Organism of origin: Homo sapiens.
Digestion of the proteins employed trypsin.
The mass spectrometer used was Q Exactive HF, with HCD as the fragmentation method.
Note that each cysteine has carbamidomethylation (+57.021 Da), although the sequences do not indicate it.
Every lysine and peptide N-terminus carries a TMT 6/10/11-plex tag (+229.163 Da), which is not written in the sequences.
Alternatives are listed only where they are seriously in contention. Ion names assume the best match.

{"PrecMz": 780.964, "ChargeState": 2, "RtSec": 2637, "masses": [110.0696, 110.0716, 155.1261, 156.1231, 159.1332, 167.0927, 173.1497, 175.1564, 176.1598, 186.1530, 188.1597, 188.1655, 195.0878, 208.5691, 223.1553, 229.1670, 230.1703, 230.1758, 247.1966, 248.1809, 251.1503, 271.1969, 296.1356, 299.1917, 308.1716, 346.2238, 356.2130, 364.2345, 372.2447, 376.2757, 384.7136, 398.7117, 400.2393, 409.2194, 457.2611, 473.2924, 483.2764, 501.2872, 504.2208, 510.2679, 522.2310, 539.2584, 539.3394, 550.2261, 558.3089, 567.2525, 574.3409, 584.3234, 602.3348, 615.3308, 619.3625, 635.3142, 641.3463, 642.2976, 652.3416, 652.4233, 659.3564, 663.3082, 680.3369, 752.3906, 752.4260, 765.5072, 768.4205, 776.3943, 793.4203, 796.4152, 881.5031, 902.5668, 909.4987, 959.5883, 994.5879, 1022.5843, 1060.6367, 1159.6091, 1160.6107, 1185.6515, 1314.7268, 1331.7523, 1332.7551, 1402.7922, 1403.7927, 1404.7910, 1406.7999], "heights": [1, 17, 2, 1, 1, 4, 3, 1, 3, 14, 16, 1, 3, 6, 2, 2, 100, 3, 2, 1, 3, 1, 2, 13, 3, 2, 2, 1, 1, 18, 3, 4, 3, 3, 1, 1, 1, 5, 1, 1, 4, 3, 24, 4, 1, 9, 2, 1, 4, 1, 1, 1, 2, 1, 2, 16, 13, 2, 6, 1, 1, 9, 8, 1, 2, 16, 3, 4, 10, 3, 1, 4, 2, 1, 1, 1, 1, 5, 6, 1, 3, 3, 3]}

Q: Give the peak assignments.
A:
m/z 376.2757: y1+ +K
m/z 539.3394: y2+ +Y
m/z 652.4233: y3+ +I
m/z 765.5072: y4+ +L
m/z 902.5668: y5+ +H
m/z 959.5883: y6+ +G
m/z 1060.6367: y7+ +T
m/z 299.1917: b1+ +S[-18.0106]
m/z 400.2393: b2+ +T
m/z 501.2872: b3+ +T
m/z 602.3348: b4+ +T
m/z 659.3564: b5+ +G
m/z 796.4152: b6+ +H
m/z 398.7117: b6++
m/z 909.4987: b7+ +L
m/z 1022.5843: b8+ +I
m/z 1185.6515: b9+ +Y
m/z 483.2764: b3-H2O+
m/z 584.3234: b4-H2O+
m/z 641.3463: b5-H2O+
m/z 271.1969: a1+
m/z 372.2447: a2+
m/z 473.2924: a3+
m/z 574.3409: a4+
m/z 768.4205: a6+
m/z 881.5031: a7+
m/z 994.5879: a8+
m/z 296.1356: int TGH
m/z 308.1716: int GHL
m/z 364.2345: int HLI
m/z 409.2194: int TGHL
m/z 110.0716: imm H
m/z 230.1703: whole tag

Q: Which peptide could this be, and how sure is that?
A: S[-18.0106]TTTGHLIYK
ID confidence: fairly high, 85%
Not ruled out: none

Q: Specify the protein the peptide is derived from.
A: Elongation factor 1-alpha 1 (EEF1A1, P68104), residues 21 to 30 (not unique: other genes encoding it, 2).

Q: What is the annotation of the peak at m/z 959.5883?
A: The m/z 959.5883 peak is y6+, meaning the last 6 residues (GHLIYK), charge 1+.

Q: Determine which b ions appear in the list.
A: b1, b2, b3, b4, b5, b6, b7, b8 and b9.